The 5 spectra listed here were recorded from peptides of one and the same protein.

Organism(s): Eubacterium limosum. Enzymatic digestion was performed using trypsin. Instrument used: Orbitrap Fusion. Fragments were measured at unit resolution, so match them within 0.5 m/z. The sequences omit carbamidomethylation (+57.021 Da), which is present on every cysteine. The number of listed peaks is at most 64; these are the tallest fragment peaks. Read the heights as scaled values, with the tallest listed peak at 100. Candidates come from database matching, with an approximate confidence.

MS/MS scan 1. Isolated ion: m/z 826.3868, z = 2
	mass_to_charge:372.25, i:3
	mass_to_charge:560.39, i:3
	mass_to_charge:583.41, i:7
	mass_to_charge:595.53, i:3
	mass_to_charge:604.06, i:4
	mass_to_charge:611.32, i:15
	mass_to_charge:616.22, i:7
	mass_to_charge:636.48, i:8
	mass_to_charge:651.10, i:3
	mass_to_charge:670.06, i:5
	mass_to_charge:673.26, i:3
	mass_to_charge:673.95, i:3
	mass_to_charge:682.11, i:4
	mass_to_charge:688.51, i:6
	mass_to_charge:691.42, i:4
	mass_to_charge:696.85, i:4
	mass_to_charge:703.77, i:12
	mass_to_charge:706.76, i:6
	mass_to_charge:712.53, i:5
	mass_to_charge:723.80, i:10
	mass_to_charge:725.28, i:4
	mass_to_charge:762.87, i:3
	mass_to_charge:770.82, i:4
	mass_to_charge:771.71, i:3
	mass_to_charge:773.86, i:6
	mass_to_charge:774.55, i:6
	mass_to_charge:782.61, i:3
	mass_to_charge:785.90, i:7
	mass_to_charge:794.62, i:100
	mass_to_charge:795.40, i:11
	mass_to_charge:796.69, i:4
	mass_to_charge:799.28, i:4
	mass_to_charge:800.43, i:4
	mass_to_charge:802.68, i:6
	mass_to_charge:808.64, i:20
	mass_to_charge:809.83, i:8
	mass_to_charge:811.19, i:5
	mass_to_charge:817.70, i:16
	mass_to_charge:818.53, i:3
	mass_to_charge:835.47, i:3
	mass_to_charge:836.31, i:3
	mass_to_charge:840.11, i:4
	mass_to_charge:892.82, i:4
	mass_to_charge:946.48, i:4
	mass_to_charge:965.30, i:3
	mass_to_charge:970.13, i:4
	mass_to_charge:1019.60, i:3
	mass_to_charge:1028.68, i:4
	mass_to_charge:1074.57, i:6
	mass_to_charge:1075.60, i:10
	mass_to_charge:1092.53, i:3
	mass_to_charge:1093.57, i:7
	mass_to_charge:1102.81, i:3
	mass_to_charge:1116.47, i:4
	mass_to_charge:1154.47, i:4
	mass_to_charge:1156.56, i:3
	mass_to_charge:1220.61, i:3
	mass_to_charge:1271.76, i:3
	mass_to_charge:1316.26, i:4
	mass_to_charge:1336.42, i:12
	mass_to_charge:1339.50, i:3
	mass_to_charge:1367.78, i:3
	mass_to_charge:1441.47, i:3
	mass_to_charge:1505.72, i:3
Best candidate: GMQDKQEEM[Oxidation]LEAVK
Confidence: near certain, 99%
Other possibilities: -
Peak labels: 706.76 y6, 560.39 b5, 1093.57 b9, 723.80 y12-H2O++, 1075.60 b9-H2O

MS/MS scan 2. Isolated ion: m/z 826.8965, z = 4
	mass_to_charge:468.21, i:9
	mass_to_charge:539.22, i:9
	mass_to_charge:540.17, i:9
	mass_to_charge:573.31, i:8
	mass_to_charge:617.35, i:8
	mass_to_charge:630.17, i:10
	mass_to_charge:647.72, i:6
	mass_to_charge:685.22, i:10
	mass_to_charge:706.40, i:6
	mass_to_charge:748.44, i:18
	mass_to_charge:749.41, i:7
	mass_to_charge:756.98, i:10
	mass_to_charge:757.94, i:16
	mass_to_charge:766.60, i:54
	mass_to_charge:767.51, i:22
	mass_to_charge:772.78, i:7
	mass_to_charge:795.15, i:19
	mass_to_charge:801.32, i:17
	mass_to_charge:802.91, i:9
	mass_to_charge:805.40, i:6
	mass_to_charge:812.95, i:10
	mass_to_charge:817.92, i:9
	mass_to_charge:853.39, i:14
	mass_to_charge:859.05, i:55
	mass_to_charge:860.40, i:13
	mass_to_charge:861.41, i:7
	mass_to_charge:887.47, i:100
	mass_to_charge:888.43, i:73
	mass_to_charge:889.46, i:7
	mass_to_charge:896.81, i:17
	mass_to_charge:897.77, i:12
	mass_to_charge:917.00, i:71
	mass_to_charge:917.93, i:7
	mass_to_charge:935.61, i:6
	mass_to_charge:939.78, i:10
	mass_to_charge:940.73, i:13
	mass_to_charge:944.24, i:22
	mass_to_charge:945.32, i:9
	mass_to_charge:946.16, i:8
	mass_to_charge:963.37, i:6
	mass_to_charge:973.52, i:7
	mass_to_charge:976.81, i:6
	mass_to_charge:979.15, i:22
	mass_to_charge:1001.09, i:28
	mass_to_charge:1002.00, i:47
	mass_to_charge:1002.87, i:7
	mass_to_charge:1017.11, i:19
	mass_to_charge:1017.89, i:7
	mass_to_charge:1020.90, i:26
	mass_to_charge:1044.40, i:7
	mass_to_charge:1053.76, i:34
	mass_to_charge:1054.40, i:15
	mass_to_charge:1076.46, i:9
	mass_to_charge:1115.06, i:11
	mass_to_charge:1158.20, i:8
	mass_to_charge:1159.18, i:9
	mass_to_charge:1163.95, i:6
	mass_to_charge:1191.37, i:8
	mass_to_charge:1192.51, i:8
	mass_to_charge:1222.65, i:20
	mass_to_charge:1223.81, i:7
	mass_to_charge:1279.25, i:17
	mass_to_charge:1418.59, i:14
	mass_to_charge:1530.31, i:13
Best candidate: EQLDAGADYLDLNIGPAEKDGEELMQWGVK
Confidence: near certain, 99%
Other possibilities: -
Peak labels: 617.35 y5, 748.44 y6, 859.05 y15++, 887.47 y16++, 944.24 y17++, 1001.09 y18++, 1115.06 y20++, 917.00 y25+++, 940.73 y26+++, 979.15 y27+++, 685.22 b7, 963.37 b9, 1076.46 b10, 1191.37 b11, 1418.59 b13, 766.60 b14++, 795.15 b15++, 1158.20 b22++, 1222.65 b23++, 1279.25 b24++, 1530.31 b28++, 973.52 y8-NH3, 468.21 b4-H2O, 539.22 b5-H2O, 749.41 y6 M+1, 1192.51 b11 M+1

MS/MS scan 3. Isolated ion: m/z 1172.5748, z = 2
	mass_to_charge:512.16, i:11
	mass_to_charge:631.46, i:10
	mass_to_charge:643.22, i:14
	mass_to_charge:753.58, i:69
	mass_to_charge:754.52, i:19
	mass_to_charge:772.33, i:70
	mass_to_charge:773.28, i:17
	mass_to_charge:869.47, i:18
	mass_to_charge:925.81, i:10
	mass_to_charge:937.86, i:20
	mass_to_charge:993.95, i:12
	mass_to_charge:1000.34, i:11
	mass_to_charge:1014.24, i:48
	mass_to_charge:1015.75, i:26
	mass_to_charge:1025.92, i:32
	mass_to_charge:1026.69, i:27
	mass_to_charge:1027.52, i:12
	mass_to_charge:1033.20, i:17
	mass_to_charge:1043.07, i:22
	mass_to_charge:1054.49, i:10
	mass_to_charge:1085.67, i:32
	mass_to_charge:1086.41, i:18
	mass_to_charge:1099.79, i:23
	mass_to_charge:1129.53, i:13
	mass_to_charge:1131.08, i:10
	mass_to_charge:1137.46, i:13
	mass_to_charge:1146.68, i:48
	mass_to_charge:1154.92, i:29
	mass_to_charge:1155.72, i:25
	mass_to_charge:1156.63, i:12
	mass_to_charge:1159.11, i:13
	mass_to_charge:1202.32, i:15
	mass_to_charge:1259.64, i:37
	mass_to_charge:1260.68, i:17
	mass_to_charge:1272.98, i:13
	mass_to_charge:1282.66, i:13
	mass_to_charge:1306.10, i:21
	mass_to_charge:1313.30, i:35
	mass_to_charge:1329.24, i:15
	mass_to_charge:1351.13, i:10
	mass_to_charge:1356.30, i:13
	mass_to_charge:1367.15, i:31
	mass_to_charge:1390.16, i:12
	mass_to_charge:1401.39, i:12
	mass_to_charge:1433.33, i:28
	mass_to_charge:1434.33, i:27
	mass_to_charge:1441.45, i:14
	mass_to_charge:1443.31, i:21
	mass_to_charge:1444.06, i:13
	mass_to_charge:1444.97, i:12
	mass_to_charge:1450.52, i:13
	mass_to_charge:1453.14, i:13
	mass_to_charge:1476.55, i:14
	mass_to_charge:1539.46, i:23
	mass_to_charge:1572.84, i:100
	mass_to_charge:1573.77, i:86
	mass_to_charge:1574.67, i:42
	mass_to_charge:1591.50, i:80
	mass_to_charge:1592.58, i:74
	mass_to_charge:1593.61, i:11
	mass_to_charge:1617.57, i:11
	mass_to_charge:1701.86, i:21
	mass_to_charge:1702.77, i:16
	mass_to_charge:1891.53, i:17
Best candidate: GMEHGMEPTDMLFDPLALVIK
Confidence: near certain, 98%
Other possibilities: -
Peak labels: 753.58 y7, 1015.75 y9, 1259.64 y11, 1572.84 y14, 1701.86 y15, 1014.24 y18++, 512.16 b5, 643.22 b6, 772.33 b7, 869.47 b8, 1476.55 b13, 1591.50 b14, 1043.07 b19++, 754.52 y7 M+1, 773.28 b7 M+1, 1260.68 y11 M+1, 1573.77 y14 M+1, 1592.58 b14 M+1, 1702.77 y15 M+1

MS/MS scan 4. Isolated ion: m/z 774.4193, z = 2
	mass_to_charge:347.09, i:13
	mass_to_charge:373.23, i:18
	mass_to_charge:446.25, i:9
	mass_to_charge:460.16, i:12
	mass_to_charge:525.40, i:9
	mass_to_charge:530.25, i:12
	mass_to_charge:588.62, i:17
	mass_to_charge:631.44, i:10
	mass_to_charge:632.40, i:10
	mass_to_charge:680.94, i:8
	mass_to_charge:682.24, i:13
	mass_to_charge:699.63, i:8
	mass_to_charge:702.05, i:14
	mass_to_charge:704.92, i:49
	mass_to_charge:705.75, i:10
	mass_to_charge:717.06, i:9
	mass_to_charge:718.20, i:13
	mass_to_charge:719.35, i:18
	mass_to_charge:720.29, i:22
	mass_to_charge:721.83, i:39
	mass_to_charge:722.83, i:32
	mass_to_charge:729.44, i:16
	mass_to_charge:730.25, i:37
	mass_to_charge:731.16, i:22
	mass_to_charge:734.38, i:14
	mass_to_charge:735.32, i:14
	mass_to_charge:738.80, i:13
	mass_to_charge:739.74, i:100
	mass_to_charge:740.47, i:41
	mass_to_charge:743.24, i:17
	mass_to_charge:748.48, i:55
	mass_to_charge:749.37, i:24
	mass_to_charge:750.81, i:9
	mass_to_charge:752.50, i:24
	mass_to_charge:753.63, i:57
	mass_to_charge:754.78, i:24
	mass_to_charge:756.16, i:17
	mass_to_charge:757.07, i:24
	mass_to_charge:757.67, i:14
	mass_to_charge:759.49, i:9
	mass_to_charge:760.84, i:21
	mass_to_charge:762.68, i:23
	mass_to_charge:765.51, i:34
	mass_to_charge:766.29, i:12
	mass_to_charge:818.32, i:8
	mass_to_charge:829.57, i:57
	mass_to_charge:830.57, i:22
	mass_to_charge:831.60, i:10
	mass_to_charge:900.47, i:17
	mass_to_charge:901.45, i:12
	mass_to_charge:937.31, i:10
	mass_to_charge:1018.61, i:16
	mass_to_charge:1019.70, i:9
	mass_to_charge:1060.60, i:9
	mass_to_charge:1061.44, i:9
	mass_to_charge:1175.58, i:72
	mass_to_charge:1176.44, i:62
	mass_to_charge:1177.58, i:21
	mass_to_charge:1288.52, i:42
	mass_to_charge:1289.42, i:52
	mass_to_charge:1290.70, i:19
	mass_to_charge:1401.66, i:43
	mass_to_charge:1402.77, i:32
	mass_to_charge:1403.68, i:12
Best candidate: RLMETVVACDIIK
Confidence: near certain, 99%
Other possibilities: -
Peak labels: 719.35 y6, 818.32 y7, 1018.61 y9, 530.25 b4, 730.25 b6, 829.57 b7, 900.47 b8, 1060.60 b9, 1175.58 b10, 1288.52 b11, 1401.66 b12, 373.23 y3 or a3, 765.51 precursor-H2O++, 731.16 b6 M+1, 830.57 b7 M+1, 901.45 b8 M+1, 1019.70 y9 M+1, 1176.44 b10 M+1, 1402.77 b12 M+1

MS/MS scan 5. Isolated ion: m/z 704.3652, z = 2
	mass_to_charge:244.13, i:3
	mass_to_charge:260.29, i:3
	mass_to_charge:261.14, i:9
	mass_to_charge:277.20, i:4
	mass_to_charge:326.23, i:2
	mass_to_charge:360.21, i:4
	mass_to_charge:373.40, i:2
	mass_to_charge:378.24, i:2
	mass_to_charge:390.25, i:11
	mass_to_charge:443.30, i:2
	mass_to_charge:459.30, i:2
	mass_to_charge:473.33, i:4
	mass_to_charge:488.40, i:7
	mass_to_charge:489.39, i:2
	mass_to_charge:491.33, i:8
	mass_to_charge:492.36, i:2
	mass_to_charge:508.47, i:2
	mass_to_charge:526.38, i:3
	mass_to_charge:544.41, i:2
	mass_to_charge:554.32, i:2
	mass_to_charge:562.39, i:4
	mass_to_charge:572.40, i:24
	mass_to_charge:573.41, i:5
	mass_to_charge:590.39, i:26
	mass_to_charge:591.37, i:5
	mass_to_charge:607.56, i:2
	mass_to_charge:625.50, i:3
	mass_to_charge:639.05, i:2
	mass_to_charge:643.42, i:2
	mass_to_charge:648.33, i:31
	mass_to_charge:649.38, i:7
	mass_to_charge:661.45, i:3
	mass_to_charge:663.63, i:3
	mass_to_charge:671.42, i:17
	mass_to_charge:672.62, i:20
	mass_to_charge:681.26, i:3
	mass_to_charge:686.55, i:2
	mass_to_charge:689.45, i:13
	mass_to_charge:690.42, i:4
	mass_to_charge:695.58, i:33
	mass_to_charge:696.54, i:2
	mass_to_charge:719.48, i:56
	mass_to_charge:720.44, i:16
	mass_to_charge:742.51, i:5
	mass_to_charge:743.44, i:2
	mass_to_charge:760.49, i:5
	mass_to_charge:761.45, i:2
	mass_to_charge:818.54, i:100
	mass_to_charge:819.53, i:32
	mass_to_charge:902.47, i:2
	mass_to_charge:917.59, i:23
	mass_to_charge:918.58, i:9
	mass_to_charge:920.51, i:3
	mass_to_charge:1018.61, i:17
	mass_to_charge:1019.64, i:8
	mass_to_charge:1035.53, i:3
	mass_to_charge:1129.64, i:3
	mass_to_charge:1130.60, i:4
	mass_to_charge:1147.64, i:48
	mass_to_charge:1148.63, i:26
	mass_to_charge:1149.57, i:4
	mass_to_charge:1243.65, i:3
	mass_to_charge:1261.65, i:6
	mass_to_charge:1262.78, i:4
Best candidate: LM[Oxidation]ETVVACDIIK
Confidence: near certain, 99%
Other possibilities: -
Peak labels: 260.29 y2, 373.40 y3, 488.40 y4, 648.33 y5, 719.48 y6, 360.21 y6++, 818.54 y7, 917.59 y8, 459.30 y8++, 1018.61 y9, 1147.64 y10, 261.14 b2, 390.25 b3, 491.33 b4, 590.39 b5, 689.45 b6, 760.49 b7, 920.51 b8, 1035.53 b9, 1148.63 b10, 1261.65 b11, 1129.64 y10-H2O, 473.33 b4-H2O, 572.40 b5-H2O, 671.42 b6-H2O, 742.51 b7-H2O, 902.47 b8-H2O, 1243.65 b11-H2O, 562.39 a5, 661.45 a6, 695.58 precursor-H2O++, 489.39 y4 M+1, 492.36 b4 M+1, 573.41 b5-H2O M+1, 591.37 b5 M+1, 649.38 y5 M+1, 690.42 b6 M+1, 720.44 y6 M+1, 743.44 b7-H2O M+1, 761.45 b7 M+1, 819.53 y7 M+1, 918.58 y8 M+1, 1019.64 y9 M+1, 1149.57 b10 M+1, 1262.78 b11 M+1

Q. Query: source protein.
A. Carbon monoxide dehydrogenase (acsE, A0A0U3EME7).

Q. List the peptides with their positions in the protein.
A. EQLDAGADYLDLNIGPAEKDGEELMQWGVK (36-65), GMEHGMEPTDMLFDPLALVIK (151-171), GMQDKQEEMLEAVK (172-185), RLMETVVACDIIK (237-249), LMETVVACDIIK (238-249).

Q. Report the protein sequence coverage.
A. Residue count: 78 covered of 261 total (30%).